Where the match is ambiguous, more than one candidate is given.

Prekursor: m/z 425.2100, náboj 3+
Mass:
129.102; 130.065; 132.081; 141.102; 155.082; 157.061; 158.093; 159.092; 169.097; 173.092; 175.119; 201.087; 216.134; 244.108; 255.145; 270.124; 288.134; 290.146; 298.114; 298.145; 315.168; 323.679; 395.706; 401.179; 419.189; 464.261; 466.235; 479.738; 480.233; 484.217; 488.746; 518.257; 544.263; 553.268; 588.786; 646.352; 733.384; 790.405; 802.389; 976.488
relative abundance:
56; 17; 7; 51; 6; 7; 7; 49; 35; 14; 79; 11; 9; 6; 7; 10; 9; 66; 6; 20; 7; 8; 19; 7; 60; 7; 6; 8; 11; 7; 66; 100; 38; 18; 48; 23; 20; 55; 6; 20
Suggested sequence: PAEWGSKVEDR - almost certain, 99%
Modifications: none | Formula: C55H84N16O19 | Matched intensity: 84% | Backbone bonds with an ion: 10 of 10 | Source protein: Sperm surface protein Sp17 (SPA17, Q15506) | Location: 57-67 | Measured neutral mass: 1272.608 Da
Fragment matches: 141.102: a2, 158.093: y1-17, 159.092: Imm-W, 169.097: b2, 173.092: int. AE-28, 175.119: y1, 201.087: int. AE, 216.134: int. SK, 244.108: int. WG, 290.146: y2, 315.168: y5-17^2+, 323.679: y5^2+, 395.706: y7^2+, 401.179: y3-18, 419.189: y3, 479.738: y8-18^2+, 480.233: y8-17^2+, 484.217: b4, 488.746: y8^2+, 518.257: y4, 544.263: y9-18^2+, 553.268: y9^2+, 588.786: y10^2+, 646.352: y5, 733.384: y6, 790.405: y7, 976.488: y8

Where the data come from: Sample from Homo sapiens. Precursor fragmentation: HCD.